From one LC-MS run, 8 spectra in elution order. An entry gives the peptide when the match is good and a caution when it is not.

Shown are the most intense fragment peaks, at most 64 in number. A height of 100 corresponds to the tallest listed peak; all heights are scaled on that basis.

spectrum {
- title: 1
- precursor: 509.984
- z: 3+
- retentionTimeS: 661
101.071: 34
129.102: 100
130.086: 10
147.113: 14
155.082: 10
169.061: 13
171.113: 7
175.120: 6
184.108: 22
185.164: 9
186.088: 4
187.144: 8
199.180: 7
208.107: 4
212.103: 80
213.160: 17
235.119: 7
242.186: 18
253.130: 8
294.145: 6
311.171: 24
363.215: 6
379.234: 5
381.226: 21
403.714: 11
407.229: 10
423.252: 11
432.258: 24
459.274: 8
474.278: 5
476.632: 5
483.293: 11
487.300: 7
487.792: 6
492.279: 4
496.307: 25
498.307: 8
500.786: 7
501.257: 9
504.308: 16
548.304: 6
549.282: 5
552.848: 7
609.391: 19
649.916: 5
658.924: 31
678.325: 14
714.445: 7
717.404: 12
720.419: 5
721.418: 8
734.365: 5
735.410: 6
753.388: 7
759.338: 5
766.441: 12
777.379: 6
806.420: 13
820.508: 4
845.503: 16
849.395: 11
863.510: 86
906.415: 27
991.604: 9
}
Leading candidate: [+26.0157]-GQVIIKPGTVKPHK
ID confidence: favoured, 65%
Fragment annotation:
- 101.071: Imm-Q
- 129.102: y(1)-18
- 130.086: y(1)-17
- 147.113: y(1)
- 155.082: internal PG
- 184.108: a(2)
- 185.164: internal VI-28
- 212.103: b(2)
- 213.160: internal VI
- 235.119: internal PH
- 242.186: internal IK
- 294.145: b(3)-17
- 311.171: b(3)
- 363.215: y(3)-18
- 381.226: y(3)
- 407.229: b(4)-17
- 423.252: y(8)-18^2
- 432.258: y(8)^2
- 483.293: internal PGTVK
- 487.300: y(9)-18^2
- 487.792: y(9)-17^2
- 496.307: y(9)^2
- 504.308: parent-17^3
- 552.848: y(10)^2
- 609.391: y(11)^2
- 649.916: y(12)-18^2
- 658.924: y(12)^2
- 714.445: y(13)-17^2
- 845.503: y(8)-18
- 863.510: y(8)
- 991.604: y(9)

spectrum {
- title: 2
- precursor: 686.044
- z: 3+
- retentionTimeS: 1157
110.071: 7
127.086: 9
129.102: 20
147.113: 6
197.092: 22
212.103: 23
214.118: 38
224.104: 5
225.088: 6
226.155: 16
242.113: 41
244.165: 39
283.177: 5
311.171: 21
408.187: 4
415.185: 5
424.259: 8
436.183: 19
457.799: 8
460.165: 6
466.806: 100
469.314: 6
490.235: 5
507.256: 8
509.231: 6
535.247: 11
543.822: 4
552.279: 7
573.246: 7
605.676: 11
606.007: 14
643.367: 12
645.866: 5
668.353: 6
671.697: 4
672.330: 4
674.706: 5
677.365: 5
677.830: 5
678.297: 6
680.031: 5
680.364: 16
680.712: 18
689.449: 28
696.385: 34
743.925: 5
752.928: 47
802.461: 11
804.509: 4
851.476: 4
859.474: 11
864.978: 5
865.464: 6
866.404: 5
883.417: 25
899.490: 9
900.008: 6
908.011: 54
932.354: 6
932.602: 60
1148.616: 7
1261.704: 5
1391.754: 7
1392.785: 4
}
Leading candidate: [+26.0157]-QSPNVLTQDDPRPLPKPK
ID confidence: favoured, 80%
Fragment annotation:
- 127.086: a(1)
- 129.102: y(1)-18
- 147.113: y(1)
- 212.103: internal PN
- 214.118: a(2)
- 224.104: b(2)-18
- 225.088: b(2)-17
- 226.155: y(2)-18
- 242.113: b(2)
- 244.165: y(2)
- 311.171: a(3)
- 424.259: internal PNVL
- 436.183: b(4)-17
- 460.165: internal TQDD
- 466.806: y(8)^2
- 469.314: y(4)
- 535.247: b(5)-17
- 552.279: b(5)
- 605.676: y(16)^3
- 606.007: y(16)^3 13C
- 645.866: y(11)^2
- 680.364: parent-17^3
- 689.449: internal PRPLPK
- 696.385: y(12)^2
- 743.925: y(13)-18^2
- 752.928: y(13)^2
- 802.461: y(14)^2
- 859.474: y(15)^2
- 899.490: y(16)-17^2
- 908.011: y(16)^2
- 932.602: y(8)
- 1391.754: y(12)

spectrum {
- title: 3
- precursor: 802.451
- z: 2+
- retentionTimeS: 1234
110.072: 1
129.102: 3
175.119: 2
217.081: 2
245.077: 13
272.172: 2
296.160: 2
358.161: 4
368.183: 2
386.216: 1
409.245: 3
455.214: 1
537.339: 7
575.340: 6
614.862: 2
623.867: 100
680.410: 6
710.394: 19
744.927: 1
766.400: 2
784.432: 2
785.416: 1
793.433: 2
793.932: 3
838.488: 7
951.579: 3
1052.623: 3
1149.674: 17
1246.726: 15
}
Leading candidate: DELPPTLKPQVNPR
ID confidence: probable, 90%
Taxon: Akkermansia muciniphila
Fragment annotation:
- 175.119: y(1)
- 217.081: a(2)
- 245.077: b(2)
- 272.172: y(2)
- 296.160: internal PPT
- 358.161: b(3)
- 386.216: y(3)
- 409.245: internal LPPT
- 455.214: b(4)
- 537.339: internal PPTLK
- 575.340: y(10)^2
- 614.862: y(11)-18^2
- 623.867: y(11)^2
- 680.410: y(12)^2
- 710.394: y(6)
- 744.927: y(13)^2
- 766.400: b(7)
- 793.433: parent-18^2
- 793.932: parent-17^2
- 838.488: y(7)
- 951.579: y(8)
- 1052.623: y(9)
- 1149.674: y(10)
- 1246.726: y(11)

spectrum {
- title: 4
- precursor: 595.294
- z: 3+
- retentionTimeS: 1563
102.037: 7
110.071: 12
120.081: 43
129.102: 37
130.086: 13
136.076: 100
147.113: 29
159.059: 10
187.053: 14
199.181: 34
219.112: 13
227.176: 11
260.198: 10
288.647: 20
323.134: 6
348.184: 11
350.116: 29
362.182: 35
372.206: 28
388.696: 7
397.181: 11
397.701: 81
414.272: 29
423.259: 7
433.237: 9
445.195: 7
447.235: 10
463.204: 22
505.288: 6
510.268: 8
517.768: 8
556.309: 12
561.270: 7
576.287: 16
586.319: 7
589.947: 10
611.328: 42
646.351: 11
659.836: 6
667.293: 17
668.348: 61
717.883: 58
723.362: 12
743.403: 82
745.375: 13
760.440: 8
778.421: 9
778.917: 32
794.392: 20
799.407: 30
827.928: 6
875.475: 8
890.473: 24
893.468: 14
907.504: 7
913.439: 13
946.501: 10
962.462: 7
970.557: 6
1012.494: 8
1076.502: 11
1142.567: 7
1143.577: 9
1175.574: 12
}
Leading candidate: [+26.0157]-CGYVNPDRTTVEYIK
ID confidence: probable, 85%
Taxon: Akkermansia muciniphila
Fragment annotation:
- 102.037: a(1)
- 129.102: y(1)-18
- 130.086: y(1)-17
- 136.076: Imm-Y
- 147.113: y(1)
- 159.059: a(2)
- 187.053: b(2)
- 260.198: y(2)
- 350.116: b(3)
- 423.259: y(3)
- 505.288: y(8)^2
- 611.328: y(10)^2
- 659.836: y(11)-17^2
- 668.348: y(11)^2
- 717.883: y(12)^2
- 799.407: y(13)^2
- 827.928: y(14)^2

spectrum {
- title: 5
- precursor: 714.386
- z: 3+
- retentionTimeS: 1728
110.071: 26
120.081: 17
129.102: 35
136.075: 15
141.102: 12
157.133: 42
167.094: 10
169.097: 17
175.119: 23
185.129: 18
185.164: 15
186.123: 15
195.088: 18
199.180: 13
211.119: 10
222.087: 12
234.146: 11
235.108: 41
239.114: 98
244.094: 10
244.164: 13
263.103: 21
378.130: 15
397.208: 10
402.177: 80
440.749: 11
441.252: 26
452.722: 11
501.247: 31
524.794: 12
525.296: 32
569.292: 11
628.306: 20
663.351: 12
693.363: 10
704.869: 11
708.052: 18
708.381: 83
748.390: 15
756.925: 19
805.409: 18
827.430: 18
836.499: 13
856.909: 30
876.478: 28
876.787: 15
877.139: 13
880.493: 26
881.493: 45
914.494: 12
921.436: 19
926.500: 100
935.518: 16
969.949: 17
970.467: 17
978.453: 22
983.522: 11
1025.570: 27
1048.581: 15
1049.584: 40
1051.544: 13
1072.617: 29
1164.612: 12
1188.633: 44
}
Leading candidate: NREIDRHFPVFIEVVNR at M+1
ID confidence: favoured, 65%
Fragment annotation:
- 110.071: Imm-H
- 120.081: Imm-F
- 175.119: y(1)
- 452.722: b(7)-17^2
- 628.306: b(5)
- 708.052: parent-18^3
- 708.381: parent-17^3
- 756.925: y(12)^2
- 827.430: b(13)^2
- 926.500: b(15)^2
- 983.522: b(16)^2
- 1072.617: y(9)

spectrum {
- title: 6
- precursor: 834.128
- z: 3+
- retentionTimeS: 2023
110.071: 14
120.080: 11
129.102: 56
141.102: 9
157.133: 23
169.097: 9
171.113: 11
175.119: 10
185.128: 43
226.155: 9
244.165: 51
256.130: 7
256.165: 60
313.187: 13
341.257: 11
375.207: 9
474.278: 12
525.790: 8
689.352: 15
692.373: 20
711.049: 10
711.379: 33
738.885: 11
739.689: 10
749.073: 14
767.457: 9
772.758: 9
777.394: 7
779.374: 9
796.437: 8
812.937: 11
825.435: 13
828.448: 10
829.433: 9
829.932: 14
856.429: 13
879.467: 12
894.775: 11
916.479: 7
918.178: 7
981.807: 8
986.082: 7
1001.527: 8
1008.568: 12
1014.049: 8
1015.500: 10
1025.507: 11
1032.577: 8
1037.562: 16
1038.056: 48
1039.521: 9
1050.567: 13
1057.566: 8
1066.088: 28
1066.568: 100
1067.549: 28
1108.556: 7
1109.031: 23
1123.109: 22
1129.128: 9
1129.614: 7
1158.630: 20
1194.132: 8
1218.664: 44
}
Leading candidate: unknown

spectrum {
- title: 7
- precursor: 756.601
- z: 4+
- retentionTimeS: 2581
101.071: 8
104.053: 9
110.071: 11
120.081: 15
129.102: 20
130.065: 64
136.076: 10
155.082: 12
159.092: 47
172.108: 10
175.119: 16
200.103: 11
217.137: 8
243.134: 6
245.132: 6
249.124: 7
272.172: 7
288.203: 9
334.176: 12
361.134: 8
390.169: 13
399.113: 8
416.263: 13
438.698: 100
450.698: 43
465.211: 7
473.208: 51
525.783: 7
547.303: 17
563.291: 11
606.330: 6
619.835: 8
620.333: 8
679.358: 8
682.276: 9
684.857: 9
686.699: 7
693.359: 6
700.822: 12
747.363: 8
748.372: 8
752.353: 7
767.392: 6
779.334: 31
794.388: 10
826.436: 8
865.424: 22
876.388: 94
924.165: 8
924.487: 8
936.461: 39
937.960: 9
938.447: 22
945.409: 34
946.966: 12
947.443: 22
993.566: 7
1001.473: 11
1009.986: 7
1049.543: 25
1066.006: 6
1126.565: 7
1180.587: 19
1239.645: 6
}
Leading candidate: no peptide assigned

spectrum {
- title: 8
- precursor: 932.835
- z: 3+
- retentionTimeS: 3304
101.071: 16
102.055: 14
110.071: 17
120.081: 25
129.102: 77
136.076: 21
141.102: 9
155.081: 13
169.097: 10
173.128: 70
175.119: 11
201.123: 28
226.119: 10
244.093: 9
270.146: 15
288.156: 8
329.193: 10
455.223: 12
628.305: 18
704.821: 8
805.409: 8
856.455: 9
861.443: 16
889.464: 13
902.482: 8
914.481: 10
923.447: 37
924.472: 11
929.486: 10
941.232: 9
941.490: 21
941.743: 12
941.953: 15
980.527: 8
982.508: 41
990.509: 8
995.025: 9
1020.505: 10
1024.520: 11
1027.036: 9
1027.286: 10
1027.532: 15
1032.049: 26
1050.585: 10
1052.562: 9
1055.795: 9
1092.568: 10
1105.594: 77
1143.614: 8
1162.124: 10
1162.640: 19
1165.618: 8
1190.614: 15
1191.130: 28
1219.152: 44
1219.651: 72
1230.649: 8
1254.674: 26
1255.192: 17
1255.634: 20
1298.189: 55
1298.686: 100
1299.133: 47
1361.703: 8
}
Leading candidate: SISAGGIFVTSAIAREFNIPFLEAER at M+1
ID confidence: probable, 90%
Taxon: Akkermansia muciniphila
Fragment annotation:
- 102.055: Imm-E
- 120.081: Imm-F
- 173.128: a(2)
- 175.119: y(1)
- 201.123: b(2)
- 270.146: b(3)-18
- 288.156: b(3)
- 455.223: b(6)-18
- 861.443: y(7)
- 902.482: b(18)-18^2
- 982.508: y(17)^2
- 1032.049: y(18)^2
- 1105.594: y(19)^2
- 1162.124: y(20)^2
- 1190.614: y(21)^2
- 1219.152: y(22)^2
- 1219.651: y(22)^2 13C
- 1254.674: y(23)^2
- 1298.189: y(24)^2
- 1298.686: y(24)^2 13C

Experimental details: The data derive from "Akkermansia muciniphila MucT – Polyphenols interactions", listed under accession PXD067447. Source species: Akkermansia muciniphila ATCC BAA-835. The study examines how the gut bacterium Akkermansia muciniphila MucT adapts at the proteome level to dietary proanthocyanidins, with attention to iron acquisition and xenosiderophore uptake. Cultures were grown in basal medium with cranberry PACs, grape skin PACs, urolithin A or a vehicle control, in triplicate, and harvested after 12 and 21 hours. Sample conditions: strain: MucT (ATCC BAA-835); material: cells; medium: basal medium; treatment: vehicle control; time: 21 h. The proteins underwent trypsin digestion. For these measurements the instrument was Orbitrap Exploris 480 and fragmentation was done by HCD.